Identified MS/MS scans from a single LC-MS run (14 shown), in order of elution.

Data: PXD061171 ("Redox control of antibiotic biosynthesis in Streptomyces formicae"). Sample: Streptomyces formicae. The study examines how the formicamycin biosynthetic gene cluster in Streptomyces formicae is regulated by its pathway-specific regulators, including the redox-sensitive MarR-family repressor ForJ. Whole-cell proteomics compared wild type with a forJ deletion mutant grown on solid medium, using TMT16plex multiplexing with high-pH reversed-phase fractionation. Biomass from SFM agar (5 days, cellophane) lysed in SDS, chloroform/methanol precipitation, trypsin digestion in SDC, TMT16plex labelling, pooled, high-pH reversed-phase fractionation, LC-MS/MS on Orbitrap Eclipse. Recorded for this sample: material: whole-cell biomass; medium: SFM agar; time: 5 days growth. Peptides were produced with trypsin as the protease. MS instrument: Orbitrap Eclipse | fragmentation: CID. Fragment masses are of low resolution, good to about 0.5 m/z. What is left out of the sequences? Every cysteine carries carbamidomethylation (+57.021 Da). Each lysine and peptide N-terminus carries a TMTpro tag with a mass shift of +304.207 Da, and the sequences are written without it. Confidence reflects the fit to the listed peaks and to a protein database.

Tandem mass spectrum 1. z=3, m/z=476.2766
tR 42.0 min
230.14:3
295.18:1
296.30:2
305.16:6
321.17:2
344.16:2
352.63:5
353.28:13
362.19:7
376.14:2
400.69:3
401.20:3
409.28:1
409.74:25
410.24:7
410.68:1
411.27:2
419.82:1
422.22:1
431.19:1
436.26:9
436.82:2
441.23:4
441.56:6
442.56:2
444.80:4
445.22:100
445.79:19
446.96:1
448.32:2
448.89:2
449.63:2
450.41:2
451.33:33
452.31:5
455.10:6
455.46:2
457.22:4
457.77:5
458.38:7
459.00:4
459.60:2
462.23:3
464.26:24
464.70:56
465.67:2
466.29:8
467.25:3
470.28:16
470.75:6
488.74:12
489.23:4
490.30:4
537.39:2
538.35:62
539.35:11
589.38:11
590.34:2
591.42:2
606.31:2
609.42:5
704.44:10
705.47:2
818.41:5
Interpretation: ANVDNASK - 0.99
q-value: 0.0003
Source protein: Phosphate-binding protein (KY5_3809, A0A291QBG6)
Fragment matches:
* 362.19 = y4^2+
* 409.74 = b5^2+
* 436.26 = b6-18^2+
* 445.22 = b6^2+
* 451.33 = y1
* 452.31 = y1 M+1
* 462.23 = a2
* 470.28 = precursor-18^3+
* 488.74 = b7^2+
* 538.35 = y2
* 539.35 = y2 M+1
* 589.38 = b3
* 590.34 = b3 M+1
* 609.42 = y3
* 704.44 = b4
* 818.41 = b5

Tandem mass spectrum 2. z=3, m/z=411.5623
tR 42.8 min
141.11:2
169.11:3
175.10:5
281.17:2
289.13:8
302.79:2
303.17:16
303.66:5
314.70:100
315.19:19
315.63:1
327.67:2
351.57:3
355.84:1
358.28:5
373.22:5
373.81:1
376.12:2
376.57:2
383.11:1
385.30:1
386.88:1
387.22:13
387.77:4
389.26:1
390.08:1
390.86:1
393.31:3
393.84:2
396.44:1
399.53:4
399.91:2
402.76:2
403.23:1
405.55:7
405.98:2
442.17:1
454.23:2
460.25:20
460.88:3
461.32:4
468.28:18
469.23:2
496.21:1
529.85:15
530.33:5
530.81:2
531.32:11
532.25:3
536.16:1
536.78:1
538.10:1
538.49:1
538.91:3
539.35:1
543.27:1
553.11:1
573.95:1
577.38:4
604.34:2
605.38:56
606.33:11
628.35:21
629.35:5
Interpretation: YHPAGLDR - 0.99
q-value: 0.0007
Source protein: Diaminobutyrate-pyruvate transaminase & L-2,4-diaminobutyrate decarboxylase (KY5_6408c, A0A291QIU2)
Fragment matches:
* 175.10 = y1
* 303.17 = b2^2+
* 314.70 = y6^2+
* 387.22 = b4^2+
* 460.25 = y4
* 468.28 = b1
* 469.23 = b1 M+1
* 529.85 = b7^2+
* 531.32 = y5
* 532.25 = y5 M+1
* 577.38 = a2
* 605.38 = b2
* 606.33 = b2 M+1
* 628.35 = y6
* 629.35 = y6 M+1

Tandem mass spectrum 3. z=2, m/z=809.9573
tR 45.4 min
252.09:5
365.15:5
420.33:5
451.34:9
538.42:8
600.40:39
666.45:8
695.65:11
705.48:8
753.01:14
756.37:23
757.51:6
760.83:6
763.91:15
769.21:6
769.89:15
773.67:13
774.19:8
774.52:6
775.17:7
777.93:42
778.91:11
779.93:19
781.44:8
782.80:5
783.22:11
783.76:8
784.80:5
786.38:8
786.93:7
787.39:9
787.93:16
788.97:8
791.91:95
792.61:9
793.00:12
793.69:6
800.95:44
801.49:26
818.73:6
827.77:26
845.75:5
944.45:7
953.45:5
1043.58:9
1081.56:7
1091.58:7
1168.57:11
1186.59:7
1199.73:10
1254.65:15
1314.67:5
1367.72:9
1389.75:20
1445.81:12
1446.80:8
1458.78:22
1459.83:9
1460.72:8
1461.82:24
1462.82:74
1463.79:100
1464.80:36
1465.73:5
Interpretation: DREQTFSK - 0.90
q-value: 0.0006
Source protein: Radical SAM domain protein (KY5_6968c, A0A291QKE9)
Fragment matches:
* 420.33 = b1
* 451.34 = y1
* 538.42 = y2
* 600.40 = y7^2+
* 705.48 = b3
* 786.38 = y4
* 800.95 = precursor-18^2+
* 1043.58 = y6
* 1081.56 = b6
* 1168.57 = b7
* 1199.73 = y7

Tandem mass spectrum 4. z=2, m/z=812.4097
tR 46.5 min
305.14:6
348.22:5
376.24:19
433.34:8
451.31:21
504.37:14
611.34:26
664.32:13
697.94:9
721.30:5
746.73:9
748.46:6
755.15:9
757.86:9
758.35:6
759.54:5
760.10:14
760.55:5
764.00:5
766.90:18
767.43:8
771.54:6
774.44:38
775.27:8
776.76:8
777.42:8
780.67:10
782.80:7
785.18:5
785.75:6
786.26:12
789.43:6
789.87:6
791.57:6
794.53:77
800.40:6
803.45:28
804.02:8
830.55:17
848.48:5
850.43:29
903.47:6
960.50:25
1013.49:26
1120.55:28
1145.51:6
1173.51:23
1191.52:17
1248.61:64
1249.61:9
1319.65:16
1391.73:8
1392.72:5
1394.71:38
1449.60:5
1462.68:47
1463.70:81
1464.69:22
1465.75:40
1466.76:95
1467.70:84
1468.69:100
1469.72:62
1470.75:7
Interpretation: AGACGEYCK - 0.99
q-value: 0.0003
Source protein: Dipeptide-binding ABC transporter, periplasmic substrate-binding component (KY5_5211, A0A291QEU3)
Fragment matches:
* 348.22 = a1
* 376.24 = b1
* 451.31 = y1
* 504.37 = b3
* 611.34 = y2
* 664.32 = b4
* 721.30 = b5
* 774.44 = y3
* 775.27 = y3 M+1
* 803.45 = precursor-18^2+
* 850.43 = b6
* 903.47 = y4
* 960.50 = y5
* 1013.49 = b7
* 1120.55 = y6
* 1145.51 = a8
* 1173.51 = b8
* 1191.52 = y7
* 1248.61 = y8
* 1249.61 = y8 M+1

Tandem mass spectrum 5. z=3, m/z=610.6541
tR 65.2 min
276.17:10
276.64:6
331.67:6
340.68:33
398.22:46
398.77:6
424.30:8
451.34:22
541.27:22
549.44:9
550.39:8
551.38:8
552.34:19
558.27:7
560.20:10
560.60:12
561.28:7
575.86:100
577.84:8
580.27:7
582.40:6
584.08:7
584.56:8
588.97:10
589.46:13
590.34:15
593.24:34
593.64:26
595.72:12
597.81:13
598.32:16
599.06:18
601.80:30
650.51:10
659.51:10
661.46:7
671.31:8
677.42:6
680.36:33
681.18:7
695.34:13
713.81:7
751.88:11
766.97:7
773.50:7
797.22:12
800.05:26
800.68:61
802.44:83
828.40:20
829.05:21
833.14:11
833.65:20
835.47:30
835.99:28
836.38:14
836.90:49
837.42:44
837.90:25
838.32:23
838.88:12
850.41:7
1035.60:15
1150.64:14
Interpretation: VGVVNFDDEYGRR - 0.90
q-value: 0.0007
Source protein: UDP-N-acetylmuramoyl-L-alanyl-D-glutamate--2,6-diaminopimelate ligase (murE, A0A291Q6H7)
Fragment matches:
* 276.17 = y4^2+
* 340.68 = y5^2+
* 398.22 = y6^2+
* 424.30 = y10^3+
* 560.20 = b3
* 575.86 = b8^2+
* 659.51 = b4
* 680.36 = y5
* 681.18 = y5 M+1
* 713.81 = y12^2+
* 773.50 = b5
* 828.40 = b12^2+
* 1035.60 = b7
* 1150.64 = b8

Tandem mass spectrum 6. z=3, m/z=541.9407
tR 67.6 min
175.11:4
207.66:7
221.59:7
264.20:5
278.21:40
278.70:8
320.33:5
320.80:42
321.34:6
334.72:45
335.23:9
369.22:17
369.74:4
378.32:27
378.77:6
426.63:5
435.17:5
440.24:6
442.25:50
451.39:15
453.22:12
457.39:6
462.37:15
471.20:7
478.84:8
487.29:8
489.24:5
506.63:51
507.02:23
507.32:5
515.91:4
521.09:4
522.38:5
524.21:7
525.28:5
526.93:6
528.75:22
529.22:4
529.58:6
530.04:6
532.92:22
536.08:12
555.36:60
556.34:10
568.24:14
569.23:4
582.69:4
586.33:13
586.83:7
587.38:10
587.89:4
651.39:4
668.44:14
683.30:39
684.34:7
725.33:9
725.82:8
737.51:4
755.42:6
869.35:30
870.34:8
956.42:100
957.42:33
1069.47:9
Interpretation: HLISWDDYDR - 0.99
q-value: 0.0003
Source protein: Lysine--tRNA ligase (lysS, A0A291QD73)
Fragment matches:
* 175.11 = y1
* 278.21 = b2^2+
* 334.72 = b3^2+
* 378.32 = b4^2+
* 442.25 = b1
* 453.22 = y3
* 462.37 = b5-18^2+
* 471.20 = b5^2+
* 478.84 = y7^2+
* 528.75 = b6^2+
* 536.08 = precursor-18^3+
* 555.36 = b2
* 556.34 = b2 M+1
* 568.24 = y4
* 569.23 = y4 M+1
* 586.33 = b7^2+
* 668.44 = b3
* 683.30 = y5
* 684.34 = y5 M+1
* 725.33 = b9^2+
* 737.51 = b4-18
* 755.42 = b4
* 869.35 = y6
* 870.34 = y6 M+1
* 956.42 = y7
* 957.42 = y7 M+1
* 1069.47 = y8

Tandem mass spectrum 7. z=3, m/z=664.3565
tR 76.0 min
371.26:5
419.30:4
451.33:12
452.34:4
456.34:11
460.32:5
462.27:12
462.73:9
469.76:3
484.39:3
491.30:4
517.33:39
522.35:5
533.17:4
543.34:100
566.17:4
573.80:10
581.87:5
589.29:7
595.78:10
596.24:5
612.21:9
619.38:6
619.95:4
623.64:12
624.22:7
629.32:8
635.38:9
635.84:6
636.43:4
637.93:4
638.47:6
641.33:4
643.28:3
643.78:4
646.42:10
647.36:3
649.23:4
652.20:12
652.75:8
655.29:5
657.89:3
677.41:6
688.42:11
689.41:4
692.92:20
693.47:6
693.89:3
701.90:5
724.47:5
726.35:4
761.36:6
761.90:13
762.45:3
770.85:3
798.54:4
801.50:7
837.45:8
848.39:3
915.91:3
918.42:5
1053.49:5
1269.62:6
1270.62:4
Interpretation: VGTDGFGDHLVETIAR - 0.90
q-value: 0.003
Source protein: 2-dehydro-3-deoxygluconate kinase (KY5_5128, A0A291QF55)
Fragment matches:
* 460.32 = y4
* 589.29 = y5
* 595.78 = b9^2+
* 629.32 = y11^2+
* 652.20 = b10^2+
* 657.89 = y12^2+
* 677.41 = b4
* 688.42 = y6
* 689.41 = y6 M+1
* 692.92 = b11-18^2+
* 701.90 = b11^2+
* 801.50 = y7

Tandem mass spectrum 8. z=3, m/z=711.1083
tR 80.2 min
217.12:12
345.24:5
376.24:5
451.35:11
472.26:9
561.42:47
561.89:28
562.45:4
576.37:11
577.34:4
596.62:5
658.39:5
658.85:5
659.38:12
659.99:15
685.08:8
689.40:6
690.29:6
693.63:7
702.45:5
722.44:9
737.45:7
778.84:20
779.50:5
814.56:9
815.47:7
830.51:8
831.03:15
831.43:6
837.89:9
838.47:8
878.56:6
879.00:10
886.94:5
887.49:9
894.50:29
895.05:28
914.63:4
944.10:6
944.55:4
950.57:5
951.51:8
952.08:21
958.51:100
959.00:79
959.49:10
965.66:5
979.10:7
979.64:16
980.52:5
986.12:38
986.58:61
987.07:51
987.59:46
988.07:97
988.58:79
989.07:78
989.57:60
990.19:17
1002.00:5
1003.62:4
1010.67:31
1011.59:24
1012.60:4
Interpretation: AAEIKPVGVGELLAR - 0.90
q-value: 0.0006
Source protein: Exodeoxyribonuclease 7 large subunit (xseA, A0A291QFH6)
Fragment matches:
* 376.24 = b1
* 472.26 = y4
* 561.42 = b5^2+
* 576.37 = b3
* 577.34 = b3 M+1
* 658.39 = y6
* 659.38 = b7^2+
* 689.40 = b4
* 722.44 = y11^2+
* 737.45 = b9^2+
* 778.84 = y12^2+
* 814.56 = y8
* 830.51 = b11^2+
* 887.49 = b12^2+
* 979.10 = b14^2+
* 1010.67 = y10
* 1011.59 = y10 M+1

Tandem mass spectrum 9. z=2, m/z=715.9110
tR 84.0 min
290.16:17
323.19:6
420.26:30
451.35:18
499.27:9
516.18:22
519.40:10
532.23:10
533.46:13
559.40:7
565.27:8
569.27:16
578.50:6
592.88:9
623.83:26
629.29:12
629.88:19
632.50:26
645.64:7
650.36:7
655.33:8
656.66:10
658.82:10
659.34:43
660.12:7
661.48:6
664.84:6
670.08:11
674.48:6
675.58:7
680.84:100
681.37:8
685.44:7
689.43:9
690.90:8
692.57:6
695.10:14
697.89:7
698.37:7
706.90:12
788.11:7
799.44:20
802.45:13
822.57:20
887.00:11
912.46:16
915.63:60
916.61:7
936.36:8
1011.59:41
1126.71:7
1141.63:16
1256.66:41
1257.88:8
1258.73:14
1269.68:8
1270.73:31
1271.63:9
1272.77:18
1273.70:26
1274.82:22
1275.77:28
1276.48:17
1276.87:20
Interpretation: DVLGLLPEDR - 0.99
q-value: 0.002
Source protein: Redox-sensitive transcriptional activator SoxR (KY5_2537, A0A291Q7S7)
Fragment matches:
* 290.16 = y2
* 420.26 = b1
* 499.27 = y4-17
* 516.18 = y4
* 519.40 = b2
* 629.29 = y5
* 632.50 = b3
* 661.48 = a4
* 689.43 = b4
* 706.90 = precursor-18^2+
* 799.44 = y7
* 802.45 = b5
* 912.46 = y8
* 915.63 = b6
* 916.61 = b6 M+1
* 1011.59 = y9
* 1141.63 = b8
* 1256.66 = b9

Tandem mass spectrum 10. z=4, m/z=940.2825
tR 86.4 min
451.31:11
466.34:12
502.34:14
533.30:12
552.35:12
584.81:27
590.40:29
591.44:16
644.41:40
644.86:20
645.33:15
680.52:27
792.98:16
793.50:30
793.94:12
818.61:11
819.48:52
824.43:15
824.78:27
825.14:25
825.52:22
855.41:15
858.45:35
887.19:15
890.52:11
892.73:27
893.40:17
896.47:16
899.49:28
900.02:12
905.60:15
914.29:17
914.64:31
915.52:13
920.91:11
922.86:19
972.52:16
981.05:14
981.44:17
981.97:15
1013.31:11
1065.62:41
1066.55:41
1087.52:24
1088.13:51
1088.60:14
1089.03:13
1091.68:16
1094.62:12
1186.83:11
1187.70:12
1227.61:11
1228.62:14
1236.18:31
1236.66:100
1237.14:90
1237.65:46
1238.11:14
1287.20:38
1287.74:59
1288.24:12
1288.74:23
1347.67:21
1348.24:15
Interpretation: LTAPGDITLTPDAYNINVSKPISTDTK - 0.99
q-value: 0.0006
Source protein: Gram-positive cocci surface proteins LPxTG domain-containing protein (KY5_3228c, A0A291Q9Q1)
Fragment matches:
* 451.31 = y1
* 552.35 = y2
* 590.40 = b3
* 644.41 = b10^2+
* 824.78 = y17^3+
* 855.41 = y5
* 858.45 = y18^3+ or b14-18^2+
* 972.52 = b7
* 981.44 = b16^2+
* 1013.31 = y13^2+
* 1065.62 = y7
* 1087.52 = b18^2+
* 1094.62 = y14^2+
* 1186.83 = b9
* 1187.70 = y16^2+
* 1236.66 = y17^2+
* 1287.20 = y18^2+
* 1287.74 = b10

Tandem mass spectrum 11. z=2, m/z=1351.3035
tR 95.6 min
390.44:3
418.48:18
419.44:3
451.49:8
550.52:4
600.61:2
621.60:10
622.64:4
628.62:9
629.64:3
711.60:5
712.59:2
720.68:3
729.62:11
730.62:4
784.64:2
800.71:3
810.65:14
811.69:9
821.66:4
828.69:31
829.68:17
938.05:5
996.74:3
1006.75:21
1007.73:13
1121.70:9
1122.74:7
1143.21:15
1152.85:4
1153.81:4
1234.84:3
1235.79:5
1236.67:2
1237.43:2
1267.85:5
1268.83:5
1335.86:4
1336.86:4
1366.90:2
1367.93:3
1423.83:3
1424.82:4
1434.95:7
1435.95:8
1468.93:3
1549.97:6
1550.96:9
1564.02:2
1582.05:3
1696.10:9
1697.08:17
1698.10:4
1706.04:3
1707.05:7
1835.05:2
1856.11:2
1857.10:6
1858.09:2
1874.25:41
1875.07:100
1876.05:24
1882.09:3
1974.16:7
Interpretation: LPITVPAGVDVTIDGQTVAVK - 0.99
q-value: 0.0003
Source protein: Large ribosomal subunit protein uL6 (rplF, A0A291QE32)
Fragment matches:
* 390.44 = a1
* 418.48 = b1
* 419.44 = b1 M+1
* 451.49 = y1
* 550.52 = y2
* 600.61 = a3
* 621.60 = y3
* 622.64 = y3 M+1
* 628.62 = b3
* 629.64 = b3 M+1
* 711.60 = b4-18
* 720.68 = y4
* 729.62 = b4
* 730.62 = b4 M+1
* 800.71 = a5
* 810.65 = b5-18
* 811.69 = b5-18 M+1
* 821.66 = y5
* 828.69 = b5
* 829.68 = b5 M+1
* 996.74 = b7
* 1006.75 = y7
* 1007.73 = y7 M+1
* 1121.70 = y8
* 1122.74 = y8 M+1
* 1152.85 = b9
* 1234.84 = y9
* 1267.85 = b10
* 1335.86 = y10
* 1336.86 = y10 M+1
* 1366.90 = b11
* 1434.95 = y11
* 1549.97 = y12
* 1564.02 = b13-17
* 1696.10 = b14
* 1706.04 = y14
* 1856.11 = y16-18
* 1857.10 = y16-17
* 1858.09 = y16-17 M+1
* 1874.25 = y16

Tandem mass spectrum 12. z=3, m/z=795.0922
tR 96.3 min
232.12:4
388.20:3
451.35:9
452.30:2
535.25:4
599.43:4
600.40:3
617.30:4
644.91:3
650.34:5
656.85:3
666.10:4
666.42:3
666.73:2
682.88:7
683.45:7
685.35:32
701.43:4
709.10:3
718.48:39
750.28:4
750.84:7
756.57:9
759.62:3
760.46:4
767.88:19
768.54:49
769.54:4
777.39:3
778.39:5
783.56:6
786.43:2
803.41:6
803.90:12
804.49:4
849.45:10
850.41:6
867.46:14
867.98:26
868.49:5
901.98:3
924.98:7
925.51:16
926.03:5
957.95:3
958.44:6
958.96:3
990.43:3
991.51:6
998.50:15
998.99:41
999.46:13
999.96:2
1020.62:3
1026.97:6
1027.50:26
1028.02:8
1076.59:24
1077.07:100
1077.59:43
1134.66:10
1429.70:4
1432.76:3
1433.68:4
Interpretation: AVGQGYASGLRGIAQDFGVNV - 0.99
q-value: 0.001
Source protein: Tellurium resistance protein TerD (KY5_2444c, A0A291Q782)
Fragment matches:
* 232.12 = y2
* 388.20 = y4
* 535.25 = y5
* 644.91 = y12^2+
* 650.34 = y6
* 682.88 = b11^2+
* 760.46 = y7-18
* 767.88 = b13^2+
* 778.39 = y7
* 803.90 = b14^2+
* 849.45 = y8
* 850.41 = y8 M+1
* 867.98 = b15^2+
* 924.98 = b16^2+
* 998.99 = b17^2+
* 1020.62 = b8-18
* 1027.50 = b18^2+
* 1077.07 = b19^2+
* 1077.59 = b9-18
* 1432.76 = y14
* 1433.68 = y14 M+1

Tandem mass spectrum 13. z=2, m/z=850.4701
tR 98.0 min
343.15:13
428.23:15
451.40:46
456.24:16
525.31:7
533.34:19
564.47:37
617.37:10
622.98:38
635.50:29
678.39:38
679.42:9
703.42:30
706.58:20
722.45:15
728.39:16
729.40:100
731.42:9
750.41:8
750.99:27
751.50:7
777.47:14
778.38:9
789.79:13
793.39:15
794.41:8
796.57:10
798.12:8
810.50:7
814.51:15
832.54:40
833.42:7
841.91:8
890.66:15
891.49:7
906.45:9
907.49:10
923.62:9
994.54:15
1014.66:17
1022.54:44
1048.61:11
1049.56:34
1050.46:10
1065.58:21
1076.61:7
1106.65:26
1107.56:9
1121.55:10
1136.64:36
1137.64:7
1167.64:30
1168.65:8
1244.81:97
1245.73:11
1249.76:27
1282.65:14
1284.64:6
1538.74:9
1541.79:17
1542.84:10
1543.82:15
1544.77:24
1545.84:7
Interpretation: IDNFLDVYLQR - 0.90
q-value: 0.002
Source protein: Formate acetyltransferase (KY5_3395c, A0A291QAA0)
Fragment matches:
* 533.34 = b2
* 678.39 = y5
* 679.42 = y5 M+1
* 777.47 = b4-17
* 778.38 = b4-17 M+1
* 793.39 = y6
* 906.45 = y7
* 907.49 = b5
* 994.54 = a6
* 1022.54 = b6
* 1121.55 = b7
* 1167.64 = y9
* 1168.65 = y9 M+1
* 1282.65 = y10
* 1284.64 = b8

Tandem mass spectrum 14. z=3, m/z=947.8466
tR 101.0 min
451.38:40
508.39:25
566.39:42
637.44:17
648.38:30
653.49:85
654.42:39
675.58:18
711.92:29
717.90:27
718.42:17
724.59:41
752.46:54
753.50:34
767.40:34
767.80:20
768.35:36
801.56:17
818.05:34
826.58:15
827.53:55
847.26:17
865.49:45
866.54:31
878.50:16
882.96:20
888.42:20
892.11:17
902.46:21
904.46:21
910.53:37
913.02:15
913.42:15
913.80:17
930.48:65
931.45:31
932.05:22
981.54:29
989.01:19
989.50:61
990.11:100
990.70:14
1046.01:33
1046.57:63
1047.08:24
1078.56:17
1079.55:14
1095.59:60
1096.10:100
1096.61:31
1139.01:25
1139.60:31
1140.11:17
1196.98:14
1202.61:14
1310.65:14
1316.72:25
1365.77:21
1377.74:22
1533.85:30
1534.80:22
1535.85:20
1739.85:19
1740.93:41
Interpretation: SEWGLTWNAALETGGVLVSDK - 0.90
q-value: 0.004
Source protein: Protein yceI (KY5_5706c, A0A291QGW5)
Fragment matches:
* 451.38 = y1
* 566.39 = y2
* 653.49 = y3
* 654.42 = y3 M+1
* 675.58 = b9^2+
* 752.46 = y4
* 753.50 = y4 M+1
* 767.40 = b11^2+
* 865.49 = y5
* 866.54 = y5 M+1
* 930.48 = b15-18^2+
* 989.50 = b16^2+
* 1046.01 = b17^2+
* 1078.56 = y8
* 1079.55 = y8 M+1
* 1139.01 = b19^2+
* 1533.85 = b11
* 1534.80 = b11 M+1